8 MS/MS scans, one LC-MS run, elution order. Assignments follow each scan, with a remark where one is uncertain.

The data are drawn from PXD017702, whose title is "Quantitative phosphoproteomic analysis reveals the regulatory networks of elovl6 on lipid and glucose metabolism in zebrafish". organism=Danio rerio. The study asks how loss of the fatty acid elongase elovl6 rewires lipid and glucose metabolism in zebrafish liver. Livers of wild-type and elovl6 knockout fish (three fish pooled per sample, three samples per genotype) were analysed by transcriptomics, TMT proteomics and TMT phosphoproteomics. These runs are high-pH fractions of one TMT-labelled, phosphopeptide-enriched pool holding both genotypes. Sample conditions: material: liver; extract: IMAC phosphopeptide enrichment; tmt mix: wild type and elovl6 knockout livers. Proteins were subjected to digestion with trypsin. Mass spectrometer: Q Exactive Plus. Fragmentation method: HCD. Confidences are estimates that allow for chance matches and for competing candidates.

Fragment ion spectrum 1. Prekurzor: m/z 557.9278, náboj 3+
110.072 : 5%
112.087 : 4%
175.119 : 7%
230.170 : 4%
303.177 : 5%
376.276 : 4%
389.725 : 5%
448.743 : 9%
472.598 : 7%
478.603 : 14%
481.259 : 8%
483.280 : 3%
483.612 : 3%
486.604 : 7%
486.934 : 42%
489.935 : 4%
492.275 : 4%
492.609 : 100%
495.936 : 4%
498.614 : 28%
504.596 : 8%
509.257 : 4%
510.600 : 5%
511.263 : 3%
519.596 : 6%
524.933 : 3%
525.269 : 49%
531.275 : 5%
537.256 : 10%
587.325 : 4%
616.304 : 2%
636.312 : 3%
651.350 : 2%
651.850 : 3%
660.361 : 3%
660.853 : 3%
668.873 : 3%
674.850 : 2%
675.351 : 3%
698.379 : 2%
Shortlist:
* (tmt)-RENS(ph)LRHS(ph)QR (fairly confident)
Modifications: a TMT 6/10/11-plex tag on the N-terminus, phosphorylation on S4 and phosphorylation on S8 | Theoretical neutral mass: 1670.7606 Da | Precursor error: +0.6 ppm | Intensity explained: 23% | Source protein: Canalicular multispecific organic anion transporter 1 (abcc2, F1DB26) | Protein's organism: Danio rerio
Assigned peaks:
110.072 : 5% "imm. H"
112.087 : 4% "imm. R-NH3"
175.119 : 7% "y1"
230.170 : 4% "whole tag"
303.177 : 5% "y2"
376.276 : 4% "?"
389.725 : 5% "y6-H3PO4++"
448.743 : 9% "?"
472.598 : 7% "?"
478.603 : 14% "?"
481.259 : 8% "?"
483.280 : 3% "?"
483.612 : 3% "?"
486.604 : 7% "?"
486.934 : 42% "?"
489.935 : 4% "?"
492.275 : 4% "?"
492.609 : 100% "?"
495.936 : 4% "?"
498.614 : 28% "?"
504.596 : 8% "?"
509.257 : 4% "y4-H3PO4"
510.600 : 5% "?"
511.263 : 3% "?"
519.596 : 6% "?"
524.933 : 3% "?"
525.269 : 49% "prec-H3PO4+++"
531.275 : 5% "?"
537.256 : 10% "?"
587.325 : 4% "?"
616.304 : 2% "?"
636.312 : 3% "b8-H3PO4++"
651.350 : 2% "?"
651.850 : 3% "?"
660.361 : 3% "?"
660.853 : 3% "?"
668.873 : 3% "?"
674.850 : 2% "?"
675.351 : 3% "?"
698.379 : 2% "b4-H3PO4"

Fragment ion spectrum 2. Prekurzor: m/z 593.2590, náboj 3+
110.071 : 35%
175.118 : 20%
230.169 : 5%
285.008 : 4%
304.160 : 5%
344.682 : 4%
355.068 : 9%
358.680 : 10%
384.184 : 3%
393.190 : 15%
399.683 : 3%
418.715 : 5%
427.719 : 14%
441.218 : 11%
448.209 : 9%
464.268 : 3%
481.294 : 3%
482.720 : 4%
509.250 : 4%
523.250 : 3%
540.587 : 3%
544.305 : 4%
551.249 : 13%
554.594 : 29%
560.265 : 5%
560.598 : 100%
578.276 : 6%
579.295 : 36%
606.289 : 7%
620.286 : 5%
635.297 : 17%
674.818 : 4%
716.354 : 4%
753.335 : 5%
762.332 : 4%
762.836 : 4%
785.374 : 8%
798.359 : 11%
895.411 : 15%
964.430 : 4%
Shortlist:
* (tmt)-AYDHS(ph)PYGHHER (confident)
Modifications: a TMT 6/10/11-plex tag on the N-terminus and phosphorylation on S5 | Theoretical neutral mass: 1776.7572 Da | Precursor error: -1.2 ppm | Intensity explained: 78% | Source protein: Msx2-interacting protein (si:ch1073-335m2.2, F1Q618) | Protein's organism: Danio rerio
Assigned peaks:
110.071 : 35% "imm. H"
175.118 : 20% "y1"
230.169 : 5% "whole tag"
285.008 : 4% "?"
304.160 : 5% "y2"
344.682 : 4% "?"
355.068 : 9% "?"
358.680 : 10% "b4++"
384.184 : 3% "?"
393.190 : 15% "b5-H3PO4++"
399.683 : 3% "y6++"
418.715 : 5% "?"
427.719 : 14% "?"
441.218 : 11% "y3"
448.209 : 9% "y7++"
464.268 : 3% "b2"
481.294 : 3% "?"
482.720 : 4% "y8-H3PO4++"
509.250 : 4% "?"
523.250 : 3% "b7-H3PO4++"
540.587 : 3% "?"
544.305 : 4% "?"
551.249 : 13% "y9-H3PO4++"
554.594 : 29% "?"
560.265 : 5% "y4-H2O"
560.598 : 100% "prec-H3PO4+++"
578.276 : 6% "y4"
579.295 : 36% "b3"
606.289 : 7% "?"
620.286 : 5% "b9-H3PO4++"
635.297 : 17% "y5"
674.818 : 4% "?"
716.354 : 4% "b4"
753.335 : 5% "b11-H3PO4++"
762.332 : 4% "?"
762.836 : 4% "?"
785.374 : 8% "b5-H3PO4"
798.359 : 11% "y6"
895.411 : 15% "y7"
964.430 : 4% "y8-H3PO4"

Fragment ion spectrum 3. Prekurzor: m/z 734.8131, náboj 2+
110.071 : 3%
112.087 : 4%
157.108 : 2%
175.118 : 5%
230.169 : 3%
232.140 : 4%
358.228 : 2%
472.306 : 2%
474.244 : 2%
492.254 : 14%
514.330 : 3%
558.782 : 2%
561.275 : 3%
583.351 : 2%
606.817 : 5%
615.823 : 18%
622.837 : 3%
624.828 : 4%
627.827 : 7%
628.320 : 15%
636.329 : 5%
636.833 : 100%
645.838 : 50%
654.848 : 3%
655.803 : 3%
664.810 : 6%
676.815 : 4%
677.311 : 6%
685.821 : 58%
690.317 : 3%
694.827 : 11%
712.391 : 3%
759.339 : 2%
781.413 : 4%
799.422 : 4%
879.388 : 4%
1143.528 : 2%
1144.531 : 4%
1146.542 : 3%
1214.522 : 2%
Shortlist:
* (tmt)-QRS(ph)ES(ph)PYGR (confident)
Modifications: a TMT 6/10/11-plex tag on the N-terminus, phosphorylation on S3 and phosphorylation on S5 | Theoretical neutral mass: 1467.6112 Da | Precursor error: +0.3 ppm | Intensity explained: 29% | Source protein: Cyclin-dependent kinase 12 (cdk12, F1R6Y1) | Protein's organism: Danio rerio
Assigned peaks:
110.071 : 3% "?"
112.087 : 4% "imm. R-NH3"
157.108 : 2% "y1-H2O"
175.118 : 5% "y1"
230.169 : 3% "whole tag"
232.140 : 4% "y2"
358.228 : 2% "b1"
472.306 : 2% "?"
474.244 : 2% "y4-H2O"
492.254 : 14% "y4"
514.330 : 3% "b2"
558.782 : 2% "?"
561.275 : 3% "y5-H3PO4"
583.351 : 2% "b3-H3PO4"
606.817 : 5% "?"
615.823 : 18% "?"
622.837 : 3% "?"
624.828 : 4% "?"
627.827 : 7% "?"
628.320 : 15% "?"
636.329 : 5% "?"
636.833 : 100% "?"
645.838 : 50% "?"
654.848 : 3% "?"
655.803 : 3% "?"
664.810 : 6% "?"
676.815 : 4% "?"
677.311 : 6% "?"
685.821 : 58% "prec-H3PO4++"
690.317 : 3% "y6-H3PO4"
694.827 : 11% "?"
712.391 : 3% "b4-H3PO4"
759.339 : 2% "?"
781.413 : 4% "?"
799.422 : 4% "?"
879.388 : 4% "b5-H3PO4"
1143.528 : 2% "?"
1144.531 : 4% "?"
1146.542 : 3% "?"
1214.522 : 2% "?"

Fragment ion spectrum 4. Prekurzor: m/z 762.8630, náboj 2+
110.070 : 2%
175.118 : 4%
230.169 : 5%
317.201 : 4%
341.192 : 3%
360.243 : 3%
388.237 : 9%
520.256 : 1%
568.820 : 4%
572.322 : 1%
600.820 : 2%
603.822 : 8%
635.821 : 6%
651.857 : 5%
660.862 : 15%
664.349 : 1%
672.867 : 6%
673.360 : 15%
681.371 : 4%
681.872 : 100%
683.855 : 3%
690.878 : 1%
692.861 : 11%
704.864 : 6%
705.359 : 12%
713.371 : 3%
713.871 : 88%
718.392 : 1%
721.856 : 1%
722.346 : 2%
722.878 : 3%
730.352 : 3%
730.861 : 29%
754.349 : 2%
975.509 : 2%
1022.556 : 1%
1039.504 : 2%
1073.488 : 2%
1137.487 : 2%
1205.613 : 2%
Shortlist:
* (tmt)-SAPSGPM(ox)GRPS(ph)R (leaning)
* (tmt)-SAPS(ph)GPM(ox)GRPSR (doubtful)
The peaks do not settle the modification site.
Source protein: RNA-binding motif protein, X chromosome (rbmx, Q7ZWA3) | Protein's organism: Danio rerio
Assigned peaks (first sequence):
110.070 : 2% "?"
175.118 : 4% "y1"
230.169 : 5% "whole tag"
317.201 : 4% "b1"
341.192 : 3% "y3-H3PO4"
360.243 : 3% "a2"
388.237 : 9% "b2"
520.256 : 1% "y10-H3PO4++"
568.820 : 4% "?"
572.322 : 1% "b4"
600.820 : 2% "?"
603.822 : 8% "?"
635.821 : 6% "?"
651.857 : 5% "?"
660.862 : 15% "?"
664.349 : 1% "?"
672.867 : 6% "?"
673.360 : 15% "?"
681.371 : 4% "?"
681.872 : 100% "?"
683.855 : 3% "?"
690.878 : 1% "?"
692.861 : 11% "?"
704.864 : 6% "?"
705.359 : 12% "?"
713.371 : 3% "?"
713.871 : 88% "prec-H3PO4++"
718.392 : 1% "?"
721.856 : 1% "?"
722.346 : 2% "?"
722.878 : 3% "?"
730.352 : 3% "?"
730.861 : 29% "prec-CH4SO++"
754.349 : 2% "prec-NH3++"
975.509 : 2% "?"
1022.556 : 1% "b9-CH4SO"
1039.504 : 2% "y10-H3PO4"
1073.488 : 2% "y10-CH4SO"
1137.487 : 2% "y10"
1205.613 : 2% "?"

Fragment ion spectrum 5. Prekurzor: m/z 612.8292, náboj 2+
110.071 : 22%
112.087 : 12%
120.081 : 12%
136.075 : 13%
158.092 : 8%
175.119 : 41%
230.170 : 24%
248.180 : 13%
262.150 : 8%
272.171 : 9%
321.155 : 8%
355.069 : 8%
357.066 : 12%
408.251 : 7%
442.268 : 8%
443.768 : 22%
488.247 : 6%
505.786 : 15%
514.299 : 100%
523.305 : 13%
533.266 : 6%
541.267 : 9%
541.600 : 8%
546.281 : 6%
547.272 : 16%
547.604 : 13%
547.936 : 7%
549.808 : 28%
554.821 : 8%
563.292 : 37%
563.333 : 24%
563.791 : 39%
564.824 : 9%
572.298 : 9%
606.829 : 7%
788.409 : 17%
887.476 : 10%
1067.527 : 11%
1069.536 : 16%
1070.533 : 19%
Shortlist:
* (tmt)-SQQSQVYR (fairly confident)
Modifications: a TMT 6/10/11-plex tag on the N-terminus | Theoretical neutral mass: 1223.6461 Da | Precursor error: -1.9 ppm | Intensity explained: 20% | Source protein: Protein transport protein sec16 (sec16a, A0A8M3B225) | Protein's organism: Danio rerio
Assigned peaks:
110.071 : 22% "?"
112.087 : 12% "imm. R-NH3"
120.081 : 12% "?"
136.075 : 13% "imm. Y"
158.092 : 8% "y1-NH3"
175.119 : 41% "y1"
230.170 : 24% "whole tag"
248.180 : 13% "?"
262.150 : 8% "?"
272.171 : 9% "?"
321.155 : 8% "y2-NH3"
355.069 : 8% "?"
357.066 : 12% "?"
408.251 : 7% "?"
442.268 : 8% "?"
443.768 : 22% "?"
488.247 : 6% "?"
505.786 : 15% "?"
514.299 : 100% "?"
523.305 : 13% "?"
533.266 : 6% "?"
541.267 : 9% "?"
541.600 : 8% "?"
546.281 : 6% "?"
547.272 : 16% "?"
547.604 : 13% "?"
547.936 : 7% "?"
549.808 : 28% "?"
554.821 : 8% "?"
563.292 : 37% "?"
563.333 : 24% "?"
563.791 : 39% "?"
564.824 : 9% "?"
572.298 : 9% "?"
606.829 : 7% "?"
788.409 : 17% "b5"
887.476 : 10% "b6"
1067.527 : 11% "?"
1069.536 : 16% "?"
1070.533 : 19% "?"

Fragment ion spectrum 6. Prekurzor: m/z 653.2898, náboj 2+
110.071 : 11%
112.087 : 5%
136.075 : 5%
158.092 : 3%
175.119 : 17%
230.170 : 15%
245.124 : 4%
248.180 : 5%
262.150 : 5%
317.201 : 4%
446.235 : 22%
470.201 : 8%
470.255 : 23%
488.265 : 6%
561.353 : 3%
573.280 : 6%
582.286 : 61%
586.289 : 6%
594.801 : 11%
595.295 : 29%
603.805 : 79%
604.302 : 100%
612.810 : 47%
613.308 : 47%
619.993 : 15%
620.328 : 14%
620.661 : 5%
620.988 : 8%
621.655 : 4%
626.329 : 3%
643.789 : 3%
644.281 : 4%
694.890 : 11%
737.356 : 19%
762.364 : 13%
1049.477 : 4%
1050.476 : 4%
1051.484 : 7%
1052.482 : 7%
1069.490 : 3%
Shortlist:
* (tmt)-SSMGTS(ph)PSSR (tentative)
* (tmt)-SS(ph)MGTSPSSR (doubtful)
* (tmt)-SSMGT(ph)SPSSR (doubtful)
The peaks do not settle the modification site.
Source protein: DNA repair protein XRCC1 isoform X1 (xrcc1, A0AC58HG74) | Protein's organism: Danio rerio
Assigned peaks (first sequence):
110.071 : 11% "?"
112.087 : 5% "imm. R-NH3"
136.075 : 5% "?"
158.092 : 3% "y1-NH3"
175.119 : 17% "y1"
230.170 : 15% "whole tag"
245.124 : 4% "y2-NH3"
248.180 : 5% "?"
262.150 : 5% "y2"
317.201 : 4% "b1"
446.235 : 22% "y4"
470.201 : 8% "?"
470.255 : 23% "?"
488.265 : 6% "?"
561.353 : 3% "?"
573.280 : 6% "?"
582.286 : 61% "?"
586.289 : 6% "?"
594.801 : 11% "?"
595.295 : 29% "?"
603.805 : 79% "?"
604.302 : 100% "prec-H3PO4++"
612.810 : 47% "?"
613.308 : 47% "?"
619.993 : 15% "?"
620.328 : 14% "?"
620.661 : 5% "?"
620.988 : 8% "?"
621.655 : 4% "?"
626.329 : 3% "?"
643.789 : 3% "?"
644.281 : 4% "prec-H2O++"
694.890 : 11% "?"
737.356 : 19% "?"
762.364 : 13% "b6-H3PO4"
1049.477 : 4% "?"
1050.476 : 4% "?"
1051.484 : 7% "?"
1052.482 : 7% "?"
1069.490 : 3% "?"

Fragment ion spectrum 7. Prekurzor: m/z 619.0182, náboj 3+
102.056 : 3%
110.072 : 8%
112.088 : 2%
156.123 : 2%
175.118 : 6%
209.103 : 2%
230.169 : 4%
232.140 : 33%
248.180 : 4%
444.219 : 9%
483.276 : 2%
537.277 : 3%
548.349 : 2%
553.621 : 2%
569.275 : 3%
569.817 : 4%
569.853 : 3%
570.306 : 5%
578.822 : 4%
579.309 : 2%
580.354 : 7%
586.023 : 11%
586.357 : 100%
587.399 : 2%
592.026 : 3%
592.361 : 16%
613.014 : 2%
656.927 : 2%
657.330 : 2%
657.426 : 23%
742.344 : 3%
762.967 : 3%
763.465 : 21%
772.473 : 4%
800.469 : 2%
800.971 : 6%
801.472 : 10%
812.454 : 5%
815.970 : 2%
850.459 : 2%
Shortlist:
* (tmt)-K(tmt)K(tmt)QTAS(ph)PDGR (fairly confident)
Modifications: a TMT 6/10/11-plex tag on the N-terminus, a TMT 6/10/11-plex tag on K1, a TMT 6/10/11-plex tag on K2 and phosphorylation on S6 | Theoretical neutral mass: 1854.0333 Da | Precursor error: -0.3 ppm | Intensity explained: 63% | Source protein: Arginine-glutamic acid dipeptide repeats protein isoform X1 (rerea, A0AC58ILD3) | Protein's organism: Danio rerio
Assigned peaks:
102.056 : 3% "?"
110.072 : 8% "?"
112.088 : 2% "imm. R-NH3"
156.123 : 2% "?"
175.118 : 6% "y1"
209.103 : 2% "?"
230.169 : 4% "whole tag"
232.140 : 33% "y2"
248.180 : 4% "?"
444.219 : 9% "y4"
483.276 : 2% "?"
537.277 : 3% "?"
548.349 : 2% "?"
553.621 : 2% "?"
569.275 : 3% "?"
569.817 : 4% "?"
569.853 : 3% "?"
570.306 : 5% "?"
578.822 : 4% "?"
579.309 : 2% "?"
580.354 : 7% "?"
586.023 : 11% "?"
586.357 : 100% "prec-H3PO4+++"
587.399 : 2% "b4++"
592.026 : 3% "?"
592.361 : 16% "?"
613.014 : 2% "prec-H2O+++"
656.927 : 2% "?"
657.330 : 2% "?"
657.426 : 23% "b6-H3PO4++"
742.344 : 3% "?"
762.967 : 3% "?"
763.465 : 21% "b8-H3PO4++"
772.473 : 4% "?"
800.469 : 2% "?"
800.971 : 6% "?"
801.472 : 10% "?"
812.454 : 5% "b8++"
815.970 : 2% "?"
850.459 : 2% "?"

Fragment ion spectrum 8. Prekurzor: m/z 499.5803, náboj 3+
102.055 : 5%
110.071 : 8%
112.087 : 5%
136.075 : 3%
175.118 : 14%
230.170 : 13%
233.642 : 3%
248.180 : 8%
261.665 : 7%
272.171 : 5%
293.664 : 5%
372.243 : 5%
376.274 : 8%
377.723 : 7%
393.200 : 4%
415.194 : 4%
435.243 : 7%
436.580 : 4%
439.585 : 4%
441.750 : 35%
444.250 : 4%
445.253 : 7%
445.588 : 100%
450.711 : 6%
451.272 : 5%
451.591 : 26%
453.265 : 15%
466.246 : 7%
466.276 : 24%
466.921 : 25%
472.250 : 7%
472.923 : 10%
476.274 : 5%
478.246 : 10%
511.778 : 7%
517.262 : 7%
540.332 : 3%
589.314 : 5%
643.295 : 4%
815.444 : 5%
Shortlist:
* (tmt)-M(ox)AS(ph)PYRPPPR (confident)
Modifications: a TMT 6/10/11-plex tag on the N-terminus, oxidation on M1 and phosphorylation on S3 | Theoretical neutral mass: 1495.7210 Da | Precursor error: -1.3 ppm | Intensity explained: 35% | Source protein: Tight junction protein 3 (tjp3, A0A8M2BHQ8) | Protein's organism: Danio rerio
Assigned peaks:
102.055 : 5% "?"
110.071 : 8% "?"
112.087 : 5% "imm. R-NH3"
136.075 : 3% "imm. Y"
175.118 : 14% "y1"
230.170 : 13% "whole tag"
233.642 : 3% "y4++"
248.180 : 8% "?"
261.665 : 7% "?"
272.171 : 5% "y2"
293.664 : 5% "?"
372.243 : 5% "?"
376.274 : 8% "?"
377.723 : 7% "?"
393.200 : 4% "?"
415.194 : 4% "?"
435.243 : 7% "?"
436.580 : 4% "?"
439.585 : 4% "?"
441.750 : 35% "y7++"
444.250 : 4% "?"
445.253 : 7% "?"
445.588 : 100% "?"
450.711 : 6% "?"
451.272 : 5% "?"
451.591 : 26% "?"
453.265 : 15% "?"
466.246 : 7% "?"
466.276 : 24% "y4"
466.921 : 25% "prec-H3PO4+++"
472.250 : 7% "?"
472.923 : 10% "?"
476.274 : 5% "?"
478.246 : 10% "prec-CH4SO+++"
511.778 : 7% "y9-H3PO4++"
517.262 : 7% "b3-H3PO4"
540.332 : 3% "?"
589.314 : 5% "?"
643.295 : 4% "?"
815.444 : 5% "?"